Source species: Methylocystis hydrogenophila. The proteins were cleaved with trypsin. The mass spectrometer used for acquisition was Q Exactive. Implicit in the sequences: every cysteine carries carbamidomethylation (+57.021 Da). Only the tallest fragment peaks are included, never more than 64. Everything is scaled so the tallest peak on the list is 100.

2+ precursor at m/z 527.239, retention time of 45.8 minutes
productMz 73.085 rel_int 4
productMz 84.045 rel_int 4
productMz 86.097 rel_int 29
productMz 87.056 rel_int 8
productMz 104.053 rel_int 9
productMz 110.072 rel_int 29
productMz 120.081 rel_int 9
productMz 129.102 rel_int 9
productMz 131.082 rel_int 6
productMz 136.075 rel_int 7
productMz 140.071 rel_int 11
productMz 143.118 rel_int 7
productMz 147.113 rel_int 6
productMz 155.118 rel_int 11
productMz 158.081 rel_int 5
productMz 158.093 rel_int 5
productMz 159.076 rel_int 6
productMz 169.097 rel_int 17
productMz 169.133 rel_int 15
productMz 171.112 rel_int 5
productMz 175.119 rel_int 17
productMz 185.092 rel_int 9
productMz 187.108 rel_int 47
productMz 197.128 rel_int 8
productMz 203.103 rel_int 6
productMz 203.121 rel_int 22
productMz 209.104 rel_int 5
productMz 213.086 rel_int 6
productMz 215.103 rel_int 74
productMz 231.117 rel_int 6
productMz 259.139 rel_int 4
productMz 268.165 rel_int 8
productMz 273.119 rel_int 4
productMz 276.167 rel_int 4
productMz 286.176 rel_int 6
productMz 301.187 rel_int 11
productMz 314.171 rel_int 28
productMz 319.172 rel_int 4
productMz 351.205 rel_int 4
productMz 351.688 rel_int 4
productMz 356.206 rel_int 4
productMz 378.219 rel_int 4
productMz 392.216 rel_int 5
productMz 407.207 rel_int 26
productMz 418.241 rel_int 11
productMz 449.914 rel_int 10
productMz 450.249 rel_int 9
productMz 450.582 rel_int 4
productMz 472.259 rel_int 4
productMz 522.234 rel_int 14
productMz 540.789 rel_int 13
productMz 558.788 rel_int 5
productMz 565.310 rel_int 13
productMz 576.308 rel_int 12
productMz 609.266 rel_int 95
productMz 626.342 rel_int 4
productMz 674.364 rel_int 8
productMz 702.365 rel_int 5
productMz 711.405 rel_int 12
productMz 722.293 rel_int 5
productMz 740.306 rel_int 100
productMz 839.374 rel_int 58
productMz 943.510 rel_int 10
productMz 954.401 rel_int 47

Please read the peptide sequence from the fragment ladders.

The uncharged mass of the precursor at m/z 527.239 (2+) is 1052.463 Da.

Take water plus a proton (19.018) as the start and read the y series from the C-terminus:
y1 175.119: +156.101 = R
y2 276.167: +101.048 = T
y3 407.207: +131.040 = M
y4 522.234: +115.027 = D
y5 609.266: +87.032 = S
y6 740.306: +131.040 = M
y7 839.374: +99.068 = V
y8 954.401: +115.027 = D
The last y ion falls 99.07 short of MH+, which corresponds to V

b series (read from the N-terminus; start 1.007, a proton):
b2 215.103: +214.096 = maybe D + V; order not shown
b3 314.171: +99.068 = V

Peptide matched to the spectrum: VDVMSDMTR, computed mass 1052.463 Da.

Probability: 99%
Peak labels: 104.05 M immonium, 158.09 y1-17, 175.12 y1, 187.11 a2, 203.12 int VM-28, 215.10 b2, 231.12 int VM, 259.14 y2-17, 276.17 y2, 286.18 a3, 314.17 b3, 407.21 y3, 522.23 y4, 609.27 y5, 722.29 y6-18, 740.31 y6, 839.37 y7, 954.40 y8